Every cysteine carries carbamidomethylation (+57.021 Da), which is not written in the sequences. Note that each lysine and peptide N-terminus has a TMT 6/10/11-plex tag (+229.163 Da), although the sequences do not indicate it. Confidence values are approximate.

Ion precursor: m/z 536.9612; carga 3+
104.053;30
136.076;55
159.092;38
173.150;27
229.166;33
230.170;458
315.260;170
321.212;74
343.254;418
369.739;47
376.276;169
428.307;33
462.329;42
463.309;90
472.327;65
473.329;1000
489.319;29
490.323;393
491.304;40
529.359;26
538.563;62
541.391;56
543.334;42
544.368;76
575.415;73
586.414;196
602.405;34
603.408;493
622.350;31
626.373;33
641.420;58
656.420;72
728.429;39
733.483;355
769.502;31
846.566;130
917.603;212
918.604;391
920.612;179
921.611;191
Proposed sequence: LWAQMQMDK (99%)
Modifications: only the fixed ones
Formula: C66[13C]8H119N15[15N]2O18S2
Calculated monoisotopic mass: 1607.8570 Da
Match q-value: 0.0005
Matched peaks: 230.170 [whole tag], 343.254 [b1], 315.260 [a1], 376.276 [y1], 491.304 [y2], 728.429 [b4], 159.092 [Imm-W], 622.350 [y3], 104.053 [Imm-M]
Likely co-fragmented peptide: LEAIITPPPAK (3+), giving 543.334 [b3], 544.368 [y3], 641.420 [y4], 656.420 [b4], 769.502 [b5]

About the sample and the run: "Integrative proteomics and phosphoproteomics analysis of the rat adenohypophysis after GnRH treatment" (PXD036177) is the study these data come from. The sample derives from Rattus norvegicus. Sample details: material: adenohypophysis; multiplexed conditions: negative control and GnRH (gonadorelin) treated. Protease used: trypsin. Fragmentation by HCD; spectra measured on Q Exactive HF.